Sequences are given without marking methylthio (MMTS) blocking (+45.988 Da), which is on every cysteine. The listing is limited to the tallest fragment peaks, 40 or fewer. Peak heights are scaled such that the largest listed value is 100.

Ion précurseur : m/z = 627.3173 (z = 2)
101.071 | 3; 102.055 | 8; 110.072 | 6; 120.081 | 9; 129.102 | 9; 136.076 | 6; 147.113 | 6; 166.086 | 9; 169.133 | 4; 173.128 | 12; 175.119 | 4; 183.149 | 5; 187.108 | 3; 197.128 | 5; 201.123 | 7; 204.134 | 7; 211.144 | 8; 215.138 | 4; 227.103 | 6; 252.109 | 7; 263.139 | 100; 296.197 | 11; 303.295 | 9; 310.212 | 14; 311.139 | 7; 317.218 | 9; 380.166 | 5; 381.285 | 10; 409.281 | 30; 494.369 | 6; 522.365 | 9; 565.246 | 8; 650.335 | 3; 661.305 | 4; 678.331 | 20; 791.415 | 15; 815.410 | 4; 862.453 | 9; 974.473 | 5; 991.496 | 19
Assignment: NHQGQLIAEPF [confident, 99%]
Elemental formula: C56H84N16O17; Theoretical neutral mass: 1252.6200 Da; Precursor mass error: +0.0 ppm; Explained intensity: 56%; Backbone bonds with an ion: 8 of 10; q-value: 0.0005; From protein: Protein polybromo-1 (Pbrm1, Q8BSQ9); Location: 398-408; Cleavage: one end was not made by the enzyme; Order not shown by the fragments: N1-H2, G4-Q5
Annotation:
101.071 | 3 = Imm-Q; 102.055 | 8 = Imm-E; 110.072 | 6 = Imm-H; 120.081 | 9 = Imm-F; 129.102 | 9 = unassigned; 136.076 | 6 = unassigned; 147.113 | 6 = unassigned; 166.086 | 9 = y1; 169.133 | 4 = unassigned; 173.128 | 12 = unassigned; 175.119 | 4 = unassigned; 183.149 | 5 = unassigned; 187.108 | 3 = unassigned; 197.128 | 5 = unassigned; 201.123 | 7 = unassigned; 204.134 | 7 = unassigned; 211.144 | 8 = unassigned; 215.138 | 4 = unassigned; 227.103 | 6 = int EP; 252.109 | 7 = b2; 263.139 | 100 = y2; 296.197 | 11 = unassigned; 303.295 | 9 = unassigned; 310.212 | 14 = unassigned; 311.139 | 7 = unassigned; 317.218 | 9 = unassigned; 380.166 | 5 = b3; 381.285 | 10 = unassigned; 409.281 | 30 = unassigned; 494.369 | 6 = unassigned; 522.365 | 9 = unassigned; 565.246 | 8 = b5; 650.335 | 3 = a6; 661.305 | 4 = b6-NH3; 678.331 | 20 = b6; 791.415 | 15 = b7; 815.410 | 4 = unassigned; 862.453 | 9 = b8; 974.473 | 5 = b9-NH3; 991.496 | 19 = b9

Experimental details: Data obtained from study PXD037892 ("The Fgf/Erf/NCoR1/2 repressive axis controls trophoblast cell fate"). Sample organism: Mus musculus. Anti-FLAG M2 co-immunoprecipitation from nuclear extracts of Tbl1x-3xFlag trophoblast stem cells; on-bead trypsin/LysC digestion; nano RSLC coupled to Orbitrap Fusion Lumos or Q Exactive HF. Experimental condition: strain: TSGFP trophoblast stem cell line; material: trophoblast stem cells; genotype: Tbl1x-3xFlag overexpression; treatment: PD0325901; dose: 3 µM; extract: anti-FLAG co-immunoprecipitation of nuclear extract, on-bead digest; method: Q Exactive HF. Proteins were cut into peptides with trypsin. Acquired with HCD fragmentation.